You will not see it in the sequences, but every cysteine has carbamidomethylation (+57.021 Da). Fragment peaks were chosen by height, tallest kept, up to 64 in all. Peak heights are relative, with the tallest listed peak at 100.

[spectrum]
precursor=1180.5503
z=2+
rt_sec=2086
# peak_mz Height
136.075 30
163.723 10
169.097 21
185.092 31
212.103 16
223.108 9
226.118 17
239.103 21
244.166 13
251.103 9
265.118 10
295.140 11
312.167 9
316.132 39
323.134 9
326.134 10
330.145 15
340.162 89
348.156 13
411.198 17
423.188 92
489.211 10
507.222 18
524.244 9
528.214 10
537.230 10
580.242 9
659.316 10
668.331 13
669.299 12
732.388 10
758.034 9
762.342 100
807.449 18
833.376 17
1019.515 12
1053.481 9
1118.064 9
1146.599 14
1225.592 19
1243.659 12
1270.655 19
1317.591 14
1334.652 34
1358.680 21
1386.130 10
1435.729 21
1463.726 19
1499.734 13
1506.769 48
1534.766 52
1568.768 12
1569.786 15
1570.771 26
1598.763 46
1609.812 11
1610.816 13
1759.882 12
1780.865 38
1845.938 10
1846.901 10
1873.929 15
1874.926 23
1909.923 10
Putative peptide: YTPAM[Oxidation]PDGRPSGAPLAPGANPSYG
Chance of being right: 0.85
Chemical formula: C103H154N28O34S
Monoisotopic mass: 2359.0903 Da
Precursor mass error: -1.8 ppm
Cleavages seen: 10 of 23
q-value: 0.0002
Observed mass: 2359.086 Da
What each peak is: 136.08 imm. Y; 226.12 int(GAP); 239.10 y2; 265.12 b2; 316.13 int(PAM[Oxidation]); 326.13 y3; 330.15 int(PSY-H2O); 340.16 int(PGAN); 348.16 int(PSY); 423.19 y4; 524.24 int(PGANPS); 528.21 int(PAM[Oxidation]PD); 537.23 y5; 580.24 b5; 762.34 y8; 833.38 y9; 1317.59 b13; 1463.73 b15-CH4SO; 1534.77 b16-CH4SO; 1568.77 y17; 1570.77 a16; 1598.76 b16; 1759.88 b19-CH4SO; 1780.87 y19; 1873.93 b20-CH4SO; 1874.93 b20-CH4SO M+1

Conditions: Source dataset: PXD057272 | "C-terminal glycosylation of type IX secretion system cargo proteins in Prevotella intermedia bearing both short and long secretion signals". Sample: Prevotella intermedia ATCC 25611 = DSM 20706. Recorded for this sample: strain: ATCC 25611; medium: brain-heart infusion and tryptic soy broth with hemin, vitamin K and cysteine; time: 24 h growth. Proteins were digested with trypsin. The mass spectrometer used for acquisition was Orbitrap Fusion Lumos.